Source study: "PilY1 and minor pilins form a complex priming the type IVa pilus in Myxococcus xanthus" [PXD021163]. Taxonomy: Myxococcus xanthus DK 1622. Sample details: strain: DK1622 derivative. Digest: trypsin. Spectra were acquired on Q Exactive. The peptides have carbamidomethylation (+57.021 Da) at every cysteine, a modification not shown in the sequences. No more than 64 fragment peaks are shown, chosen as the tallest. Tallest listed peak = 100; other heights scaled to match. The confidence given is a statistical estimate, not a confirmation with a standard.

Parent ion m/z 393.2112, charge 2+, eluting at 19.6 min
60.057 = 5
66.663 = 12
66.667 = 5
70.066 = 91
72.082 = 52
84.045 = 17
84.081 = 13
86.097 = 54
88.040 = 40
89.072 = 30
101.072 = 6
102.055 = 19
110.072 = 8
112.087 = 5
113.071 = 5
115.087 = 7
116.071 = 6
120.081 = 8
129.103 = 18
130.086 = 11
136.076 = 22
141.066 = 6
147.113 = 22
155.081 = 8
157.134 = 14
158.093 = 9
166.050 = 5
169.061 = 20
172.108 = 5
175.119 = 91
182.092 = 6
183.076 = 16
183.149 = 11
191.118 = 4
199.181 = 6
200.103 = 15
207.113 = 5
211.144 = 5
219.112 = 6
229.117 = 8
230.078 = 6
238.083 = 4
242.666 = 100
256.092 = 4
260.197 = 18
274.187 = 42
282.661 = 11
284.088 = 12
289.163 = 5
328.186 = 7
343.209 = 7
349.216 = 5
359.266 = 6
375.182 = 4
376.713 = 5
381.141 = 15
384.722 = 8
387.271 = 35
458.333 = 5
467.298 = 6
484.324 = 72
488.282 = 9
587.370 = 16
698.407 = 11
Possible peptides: {"EGDPLVR": "very high"}
Calculated monoisotopic mass: 784.4079 Da
Precursor error: -0.1 ppm
Bonds covered: 4 of 6
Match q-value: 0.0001
Taxon: Myxococcus xanthus
Neutral mass: 784.408 Da
Peak annotations: 70.066: immonium P | 72.082: immonium V | 84.045: immonium E-H2O | 86.097: immonium L/I | 88.040: immonium D | 102.055: a1 | 112.087: immonium R-NH3 | 158.093: y1-NH3 | 169.061: b2-H2O | 175.119: y1 | 183.149: internal PL-CO | 211.144: internal PL | 242.666: y4^2 | 274.187: y2 | 284.088: b3-H2O | 381.141: b4-H2O | 387.271: y3 | 467.298: y4-NH3 | 484.324: y4